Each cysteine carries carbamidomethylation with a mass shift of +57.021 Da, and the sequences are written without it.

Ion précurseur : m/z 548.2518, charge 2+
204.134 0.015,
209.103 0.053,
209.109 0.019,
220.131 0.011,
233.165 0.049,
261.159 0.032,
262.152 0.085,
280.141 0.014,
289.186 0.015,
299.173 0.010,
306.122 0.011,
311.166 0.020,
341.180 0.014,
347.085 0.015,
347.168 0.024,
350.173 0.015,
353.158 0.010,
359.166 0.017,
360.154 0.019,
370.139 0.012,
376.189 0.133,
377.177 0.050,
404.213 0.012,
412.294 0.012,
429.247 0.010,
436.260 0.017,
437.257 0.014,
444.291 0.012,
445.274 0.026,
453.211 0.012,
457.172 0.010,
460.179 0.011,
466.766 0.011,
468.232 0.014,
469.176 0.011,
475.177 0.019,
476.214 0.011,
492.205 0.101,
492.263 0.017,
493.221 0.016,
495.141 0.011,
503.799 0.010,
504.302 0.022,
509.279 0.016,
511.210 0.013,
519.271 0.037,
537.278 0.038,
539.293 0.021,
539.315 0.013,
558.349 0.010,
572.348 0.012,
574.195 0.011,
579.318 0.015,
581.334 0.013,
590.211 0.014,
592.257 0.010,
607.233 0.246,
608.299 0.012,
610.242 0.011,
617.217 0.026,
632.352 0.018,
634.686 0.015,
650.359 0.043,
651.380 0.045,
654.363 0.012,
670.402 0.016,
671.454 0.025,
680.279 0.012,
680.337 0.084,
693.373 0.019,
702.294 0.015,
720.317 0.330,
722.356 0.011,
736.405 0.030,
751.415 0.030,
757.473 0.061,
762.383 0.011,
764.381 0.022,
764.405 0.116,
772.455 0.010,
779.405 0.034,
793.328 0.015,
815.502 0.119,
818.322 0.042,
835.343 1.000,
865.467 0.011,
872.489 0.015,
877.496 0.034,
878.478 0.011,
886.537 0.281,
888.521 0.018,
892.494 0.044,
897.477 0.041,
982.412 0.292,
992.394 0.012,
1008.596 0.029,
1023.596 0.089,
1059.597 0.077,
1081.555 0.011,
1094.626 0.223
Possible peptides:
* LFDIDDDSR (prob. 50%)
* LFDLDDDSR (prob. 50%)
Measured neutral mass: 1094.489 Da
Fragment assignments (best match): [(233.17, "a2"), (261.16, "b2"), (262.15, "y2"), (359.17, "y3-H2O"), (360.15, "y3-NH3"), (376.19, "b3"), (377.18, "y3"), (475.18, "y4-NH3"), (492.21, "y4"), (590.21, "y5-NH3"), (607.23, "y5"), (720.32, "y6"), (818.32, "y7-NH3"), (835.34, "y7"), (982.41, "y8")]

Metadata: Derived from Adineta vaga. Experimental condition: material: whole animal soluble protein extract. Protease used: trypsin. Note that the instrument was timsTOF Pro.